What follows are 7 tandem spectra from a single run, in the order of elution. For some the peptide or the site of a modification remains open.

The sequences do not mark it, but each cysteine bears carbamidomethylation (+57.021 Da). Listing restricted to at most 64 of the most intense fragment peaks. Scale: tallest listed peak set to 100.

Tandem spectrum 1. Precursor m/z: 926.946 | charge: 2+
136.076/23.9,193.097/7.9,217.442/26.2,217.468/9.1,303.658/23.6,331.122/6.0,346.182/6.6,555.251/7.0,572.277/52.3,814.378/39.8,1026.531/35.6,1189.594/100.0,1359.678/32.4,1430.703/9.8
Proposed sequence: GYDSAGIYVINQPENGR
Match confidence: fairly confident
Alternatives: none
Annotated peaks:
136.076/23.9 imm. Y,193.097/7.9 a2,217.442/26.2 unassigned,217.468/9.1 unassigned,303.658/23.6 unassigned,331.122/6.0 int. DSAG,346.182/6.6 y3,555.251/7.0 y5-17,572.277/52.3 y5,814.378/39.8 y7,1026.531/35.6 y9,1189.594/100.0 y10,1359.678/32.4 unassigned,1430.703/9.8 unassigned

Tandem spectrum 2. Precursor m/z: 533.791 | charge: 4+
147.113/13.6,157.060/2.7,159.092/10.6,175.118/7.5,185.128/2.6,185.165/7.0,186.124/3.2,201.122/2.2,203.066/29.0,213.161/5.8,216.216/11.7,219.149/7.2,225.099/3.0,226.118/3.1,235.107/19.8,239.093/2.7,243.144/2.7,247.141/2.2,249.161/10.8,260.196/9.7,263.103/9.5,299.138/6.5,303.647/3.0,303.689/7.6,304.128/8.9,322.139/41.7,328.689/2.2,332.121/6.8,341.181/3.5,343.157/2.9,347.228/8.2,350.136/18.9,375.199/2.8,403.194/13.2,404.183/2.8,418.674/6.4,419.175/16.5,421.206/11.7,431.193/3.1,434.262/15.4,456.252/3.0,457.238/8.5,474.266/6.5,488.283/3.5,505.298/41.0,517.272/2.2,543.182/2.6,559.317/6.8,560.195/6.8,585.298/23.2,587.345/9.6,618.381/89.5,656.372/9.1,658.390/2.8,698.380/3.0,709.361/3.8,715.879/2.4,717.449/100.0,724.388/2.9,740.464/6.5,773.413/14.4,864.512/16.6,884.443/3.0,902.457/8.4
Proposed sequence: EVNNKIFDSVLNTGLLPMK
Match confidence: fairly confident
Alternatives: none
Annotated peaks:
147.113/13.6 y1,157.060/2.7 unassigned,159.092/10.6 unassigned,175.118/7.5 unassigned,185.128/2.6 unassigned,185.165/7.0 unassigned,186.124/3.2 unassigned,201.122/2.2 a2,203.066/29.0 unassigned,213.161/5.8 unassigned,216.216/11.7 unassigned,219.149/7.2 unassigned,225.099/3.0 unassigned,226.118/3.1 unassigned,235.107/19.8 unassigned,239.093/2.7 unassigned,243.144/2.7 unassigned,247.141/2.2 unassigned,249.161/10.8 unassigned,260.196/9.7 unassigned,263.103/9.5 unassigned,299.138/6.5 unassigned,303.647/3.0 unassigned,303.689/7.6 unassigned,304.128/8.9 unassigned,322.139/41.7 unassigned,328.689/2.2 unassigned,332.121/6.8 unassigned,341.181/3.5 b6-17^2+,343.157/2.9 b3,347.228/8.2 unassigned,350.136/18.9 unassigned,375.199/2.8 y3,403.194/13.2 unassigned,404.183/2.8 unassigned,418.674/6.4 unassigned,419.175/16.5 unassigned,421.206/11.7 unassigned,431.193/3.1 unassigned,434.262/15.4 unassigned,456.252/3.0 unassigned,457.238/8.5 unassigned,474.266/6.5 unassigned,488.283/3.5 y4,505.298/41.0 unassigned,517.272/2.2 unassigned,543.182/2.6 unassigned,559.317/6.8 y15^3+,560.195/6.8 unassigned,585.298/23.2 b5,587.345/9.6 unassigned,618.381/89.5 unassigned,656.372/9.1 unassigned,658.390/2.8 y6,698.380/3.0 b6,709.361/3.8 y13-17^2+,715.879/2.4 unassigned,717.449/100.0 unassigned,724.388/2.9 unassigned,740.464/6.5 unassigned,773.413/14.4 unassigned,864.512/16.6 unassigned,884.443/3.0 unassigned,902.457/8.4 unassigned
Likely co-fragmented peptide: NKLNDLEDALQQAK/3 at m/z 533.95, with 243.144 (b2), 474.266 (y4), 587.345 (y5), 773.413 (y7), 902.457 (y8)

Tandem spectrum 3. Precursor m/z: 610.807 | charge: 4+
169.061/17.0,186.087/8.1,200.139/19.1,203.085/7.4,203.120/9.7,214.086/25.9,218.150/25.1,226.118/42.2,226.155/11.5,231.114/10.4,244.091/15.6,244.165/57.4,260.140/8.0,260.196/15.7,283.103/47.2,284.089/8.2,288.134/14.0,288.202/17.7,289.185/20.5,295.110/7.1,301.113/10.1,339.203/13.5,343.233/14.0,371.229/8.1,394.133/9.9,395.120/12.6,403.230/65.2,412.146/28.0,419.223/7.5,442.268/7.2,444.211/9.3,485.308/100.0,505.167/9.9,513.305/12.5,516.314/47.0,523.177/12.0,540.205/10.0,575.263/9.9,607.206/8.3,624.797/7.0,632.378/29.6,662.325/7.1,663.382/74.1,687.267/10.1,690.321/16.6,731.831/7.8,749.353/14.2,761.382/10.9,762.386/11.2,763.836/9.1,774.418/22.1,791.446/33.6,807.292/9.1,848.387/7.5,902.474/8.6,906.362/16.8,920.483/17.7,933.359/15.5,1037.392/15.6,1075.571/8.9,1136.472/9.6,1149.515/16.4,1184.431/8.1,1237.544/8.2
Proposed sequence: AKLEAMSDEDFKSENIFPQIK
Match confidence: fairly confident
Alternatives: none
Annotated peaks:
169.061/17.0 unassigned,186.087/8.1 unassigned,200.139/19.1 b2,203.085/7.4 unassigned,203.120/9.7 unassigned,214.086/25.9 unassigned,218.150/25.1 unassigned,226.118/42.2 unassigned,226.155/11.5 unassigned,231.114/10.4 unassigned,244.091/15.6 unassigned,244.165/57.4 unassigned,260.140/8.0 unassigned,260.196/15.7 y2,283.103/47.2 unassigned,284.089/8.2 unassigned,288.134/14.0 unassigned,288.202/17.7 unassigned,289.185/20.5 unassigned,295.110/7.1 unassigned,301.113/10.1 unassigned,339.203/13.5 unassigned,343.233/14.0 unassigned,371.229/8.1 y3-17,394.133/9.9 unassigned,395.120/12.6 unassigned,403.230/65.2 unassigned,412.146/28.0 unassigned,419.223/7.5 unassigned,442.268/7.2 b4,444.211/9.3 unassigned,485.308/100.0 y4,505.167/9.9 unassigned,513.305/12.5 b5,516.314/47.0 unassigned,523.177/12.0 unassigned,540.205/10.0 unassigned,575.263/9.9 unassigned,607.206/8.3 unassigned,624.797/7.0 unassigned,632.378/29.6 y5,662.325/7.1 unassigned,663.382/74.1 unassigned,687.267/10.1 unassigned,690.321/16.6 unassigned,731.831/7.8 unassigned,749.353/14.2 unassigned,761.382/10.9 unassigned,762.386/11.2 unassigned,763.836/9.1 unassigned,774.418/22.1 unassigned,791.446/33.6 unassigned,807.292/9.1 unassigned,848.387/7.5 b15^2+,902.474/8.6 unassigned,906.362/16.8 unassigned,920.483/17.7 unassigned,933.359/15.5 unassigned,1037.392/15.6 unassigned,1075.571/8.9 y9,1136.472/9.6 unassigned,1149.515/16.4 unassigned,1184.431/8.1 unassigned,1237.544/8.2 b11

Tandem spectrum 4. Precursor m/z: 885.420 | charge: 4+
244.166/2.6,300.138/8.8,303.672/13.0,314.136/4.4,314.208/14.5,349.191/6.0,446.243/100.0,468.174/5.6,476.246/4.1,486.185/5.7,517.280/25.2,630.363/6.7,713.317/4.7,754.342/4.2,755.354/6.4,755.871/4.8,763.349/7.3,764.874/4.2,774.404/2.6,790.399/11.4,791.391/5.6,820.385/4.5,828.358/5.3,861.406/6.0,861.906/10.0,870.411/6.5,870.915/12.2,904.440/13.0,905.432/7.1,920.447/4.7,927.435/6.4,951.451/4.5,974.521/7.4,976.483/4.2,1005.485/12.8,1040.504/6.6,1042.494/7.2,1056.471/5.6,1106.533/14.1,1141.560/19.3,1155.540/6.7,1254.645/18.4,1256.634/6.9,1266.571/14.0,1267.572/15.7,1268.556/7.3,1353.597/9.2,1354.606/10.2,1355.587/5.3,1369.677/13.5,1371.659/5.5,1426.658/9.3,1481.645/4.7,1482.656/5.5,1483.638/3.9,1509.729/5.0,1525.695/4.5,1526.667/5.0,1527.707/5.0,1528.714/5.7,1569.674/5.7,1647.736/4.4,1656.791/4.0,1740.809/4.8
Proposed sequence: TIVFNTNHDVLDGTETVISGASCTTNCLAPMAK with an M+1 precursor
Match confidence: fairly confident
Alternatives: none
Annotated peaks:
244.166/2.6 unassigned,300.138/8.8 int. APM,303.672/13.0 unassigned,314.136/4.4 unassigned,314.208/14.5 b3,349.191/6.0 y3,446.243/100.0 y4,468.174/5.6 unassigned,476.246/4.1 unassigned,486.185/5.7 unassigned,517.280/25.2 y5,630.363/6.7 y6,713.317/4.7 unassigned,754.342/4.2 unassigned,755.354/6.4 unassigned,755.871/4.8 b14-17^2+,763.349/7.3 unassigned,764.874/4.2 unassigned,774.404/2.6 unassigned,790.399/11.4 b7,791.391/5.6 unassigned,820.385/4.5 b15-17^2+,828.358/5.3 unassigned,861.406/6.0 unassigned,861.906/10.0 unassigned,870.411/6.5 b16-18^2+,870.915/12.2 b16-17^2+,904.440/13.0 y8,905.432/7.1 unassigned,920.447/4.7 b17-17^2+,927.435/6.4 unassigned,951.451/4.5 unassigned,974.521/7.4 unassigned,976.483/4.2 b18-18^2+,1005.485/12.8 y9,1040.504/6.6 unassigned,1042.494/7.2 b9,1056.471/5.6 unassigned,1106.533/14.1 y10,1141.560/19.3 b10,1155.540/6.7 unassigned,1254.645/18.4 b11,1256.634/6.9 unassigned,1266.571/14.0 y11,1267.572/15.7 y11 M+1,1268.556/7.3 unassigned,1353.597/9.2 y12,1354.606/10.2 y12 M+1,1355.587/5.3 unassigned,1369.677/13.5 b12,1371.659/5.5 unassigned,1426.658/9.3 unassigned,1481.645/4.7 y14,1482.656/5.5 y14 M+1,1483.638/3.9 unassigned,1509.729/5.0 b14-18,1525.695/4.5 unassigned,1526.667/5.0 unassigned,1527.707/5.0 unassigned,1528.714/5.7 unassigned,1569.674/5.7 unassigned,1647.736/4.4 unassigned,1656.791/4.0 b15,1740.809/4.8 b16-17

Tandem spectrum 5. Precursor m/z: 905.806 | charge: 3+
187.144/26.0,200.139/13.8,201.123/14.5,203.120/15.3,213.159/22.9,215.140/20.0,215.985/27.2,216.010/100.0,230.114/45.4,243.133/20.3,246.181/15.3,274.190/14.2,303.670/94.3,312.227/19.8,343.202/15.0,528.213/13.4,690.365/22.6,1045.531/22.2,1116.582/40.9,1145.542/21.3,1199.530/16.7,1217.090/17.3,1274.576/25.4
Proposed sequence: LGITQIVVTHDM(+15.99)QFAQNISDEIVK
Match confidence: tentative
Alternatives: none
Annotated peaks:
187.144/26.0 unassigned,200.139/13.8 unassigned,201.123/14.5 unassigned,203.120/15.3 unassigned,213.159/22.9 unassigned,215.140/20.0 unassigned,215.985/27.2 unassigned,216.010/100.0 unassigned,230.114/45.4 unassigned,243.133/20.3 unassigned,246.181/15.3 y2,274.190/14.2 unassigned,303.670/94.3 unassigned,312.227/19.8 unassigned,343.202/15.0 unassigned,528.213/13.4 unassigned,690.365/22.6 y6,1045.531/22.2 y18^2+,1116.582/40.9 y10,1145.542/21.3 unassigned,1199.530/16.7 unassigned,1217.090/17.3 unassigned,1274.576/25.4 unassigned

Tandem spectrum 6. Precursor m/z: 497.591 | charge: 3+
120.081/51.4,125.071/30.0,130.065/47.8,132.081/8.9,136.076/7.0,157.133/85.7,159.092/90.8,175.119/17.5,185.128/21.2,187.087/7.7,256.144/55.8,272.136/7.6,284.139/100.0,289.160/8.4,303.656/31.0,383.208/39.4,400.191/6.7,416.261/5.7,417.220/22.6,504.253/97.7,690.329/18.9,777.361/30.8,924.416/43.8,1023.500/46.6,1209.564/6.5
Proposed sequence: AIPWVFSWSQNR
Match confidence: confident
Alternatives: none
Annotated peaks:
120.081/51.4 imm. F,125.071/30.0 unassigned,130.065/47.8 unassigned,132.081/8.9 unassigned,136.076/7.0 unassigned,157.133/85.7 a2,159.092/90.8 imm. W,175.119/17.5 y1,185.128/21.2 b2,187.087/7.7 unassigned,256.144/55.8 int. PW-28,272.136/7.6 y2-17,284.139/100.0 int. PW,289.160/8.4 y2,303.656/31.0 unassigned,383.208/39.4 int. PWV,400.191/6.7 y3-17,416.261/5.7 unassigned,417.220/22.6 y3,504.253/97.7 y4,690.329/18.9 y5,777.361/30.8 y6,924.416/43.8 y7,1023.500/46.6 y8,1209.564/6.5 y9

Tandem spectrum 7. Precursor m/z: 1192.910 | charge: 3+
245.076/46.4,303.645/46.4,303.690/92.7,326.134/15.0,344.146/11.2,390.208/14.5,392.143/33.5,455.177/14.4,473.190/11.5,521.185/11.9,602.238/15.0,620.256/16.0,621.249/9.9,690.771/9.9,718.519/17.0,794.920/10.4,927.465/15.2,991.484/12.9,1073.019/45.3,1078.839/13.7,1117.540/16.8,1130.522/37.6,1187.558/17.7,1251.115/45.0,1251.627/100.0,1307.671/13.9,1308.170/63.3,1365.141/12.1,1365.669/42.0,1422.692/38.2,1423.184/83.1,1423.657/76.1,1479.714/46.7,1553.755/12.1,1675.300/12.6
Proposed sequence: EVDEFLDDIIKDYETYISTIEELRQENTR
Match confidence: fairly confident
Alternatives: none
Annotated peaks:
245.076/46.4 unassigned,303.645/46.4 unassigned,303.690/92.7 unassigned,326.134/15.0 b3-18,344.146/11.2 b3,390.208/14.5 y3,392.143/33.5 int. DEF,455.177/14.4 b4-18,473.190/11.5 b4,521.185/11.9 unassigned,602.238/15.0 b5-18,620.256/16.0 b5,621.249/9.9 unassigned,690.771/9.9 unassigned,718.519/17.0 unassigned,794.920/10.4 y13^2+,927.465/15.2 unassigned,991.484/12.9 y16^2+,1073.019/45.3 y17^2+,1078.839/13.7 unassigned,1117.540/16.8 unassigned,1130.522/37.6 y18^2+,1187.558/17.7 unassigned,1251.115/45.0 y20^2+,1251.627/100.0 y20^2+ M+1,1307.671/13.9 y21^2+,1308.170/63.3 unassigned,1365.141/12.1 unassigned,1365.669/42.0 unassigned,1422.692/38.2 y23^2+,1423.184/83.1 y23^2+ M+1,1423.657/76.1 unassigned,1479.714/46.7 unassigned,1553.755/12.1 unassigned,1675.300/12.6 unassigned

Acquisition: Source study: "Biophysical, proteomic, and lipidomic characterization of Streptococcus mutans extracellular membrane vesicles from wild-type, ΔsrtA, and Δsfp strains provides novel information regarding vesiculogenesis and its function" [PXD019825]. The sample was taken from Streptococcus mutans serotype C. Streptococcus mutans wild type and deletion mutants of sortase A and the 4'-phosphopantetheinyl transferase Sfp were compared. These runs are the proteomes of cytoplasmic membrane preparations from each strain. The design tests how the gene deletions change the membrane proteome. Recorded for this sample: material: cytoplasmic membrane; medium: Terleckyj defined medium; genotype: wild type. Enzymatic digestion was performed using trypsin. MS used: Q Exactive HF.